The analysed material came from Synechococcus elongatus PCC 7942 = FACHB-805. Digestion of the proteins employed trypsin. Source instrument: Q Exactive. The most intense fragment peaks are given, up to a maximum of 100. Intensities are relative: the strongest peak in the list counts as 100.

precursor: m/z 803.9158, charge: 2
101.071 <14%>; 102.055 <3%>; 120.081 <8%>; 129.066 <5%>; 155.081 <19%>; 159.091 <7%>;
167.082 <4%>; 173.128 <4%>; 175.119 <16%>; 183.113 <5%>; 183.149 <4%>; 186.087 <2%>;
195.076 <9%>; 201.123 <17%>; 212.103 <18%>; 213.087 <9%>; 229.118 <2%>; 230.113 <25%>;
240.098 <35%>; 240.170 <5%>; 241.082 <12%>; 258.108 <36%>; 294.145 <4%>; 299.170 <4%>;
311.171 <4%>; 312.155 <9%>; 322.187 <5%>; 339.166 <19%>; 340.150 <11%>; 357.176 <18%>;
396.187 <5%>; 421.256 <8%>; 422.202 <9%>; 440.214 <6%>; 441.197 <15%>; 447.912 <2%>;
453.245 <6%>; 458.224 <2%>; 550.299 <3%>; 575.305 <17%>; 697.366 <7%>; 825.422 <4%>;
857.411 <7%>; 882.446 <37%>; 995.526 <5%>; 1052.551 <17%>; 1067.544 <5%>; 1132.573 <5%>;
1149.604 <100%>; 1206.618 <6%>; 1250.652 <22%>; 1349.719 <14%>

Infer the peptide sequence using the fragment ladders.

Precursor m/z 803.9158, charge 2+, neutral mass 1605.817 Da.

y-ion ladder, read starting at the C-terminus, from H2O plus a proton (19.018):
y1 175.119: +156.101 = R
y2 322.187: +147.068 = F
y3 421.256: +99.069 = V
y4 550.299: +129.043 = E
y5 697.366: +147.067 = F
y6 825.422: +128.056 = Q
y7 882.446: +57.024 = G
y8 995.526: +113.080 = L/I
y9 1052.551: +57.025 = G
y10 1149.604: +97.053 = P
y11 1250.652: +101.048 = T
y12 1349.719: +99.067 = V
Beyond the last y ion, up to the whole peptide (MH+): 257.11 = perhaps A + W, or E + Q (order unknown)

The b series goes from the N-terminus, and its starting value is a proton (1.007):
b2 258.108: +257.101 = perhaps A + W, or C(+57.02) + P, or E + Q (order unknown)
b3 357.176: +99.068 = V
b4 458.224: +101.048 = T

That gives <gap 257.101>VTPGLGQFEVFR; these steps do not settle the rest. Read L as L or I.

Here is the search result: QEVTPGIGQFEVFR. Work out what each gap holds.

The gap of 257.101 is QE, calculated 257.101.
The peptide's calculated mass is 1605.815 Da.

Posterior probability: 0.99
What each peak is:
a1: 101.071
E immonium: 102.055
F immonium: 120.081
PG internal: 155.081
VT-CO internal: 173.128
y1: 175.119
VT-H2O internal: 183.113
GQ internal: 186.087
VT internal: 201.123
EV internal: 229.118
a2: 230.113
b2-H2O: 240.098
b2-NH3: 241.082
b2: 258.108
IGQ internal: 299.170
y2: 322.187
b3-H2O: 339.166
b3-NH3: 340.150
b3: 357.176
y3: 421.256
b4-H2O: 440.214
b4-NH3: 441.197
PGIGQ internal: 453.245
b4: 458.224
y4: 550.299
y10^2+: 575.305
y5: 697.366
y6: 825.422
y7: 882.446
y8: 995.526
y9: 1052.551
y10-NH3: 1132.573
y10: 1149.604
y11: 1250.652
y12: 1349.719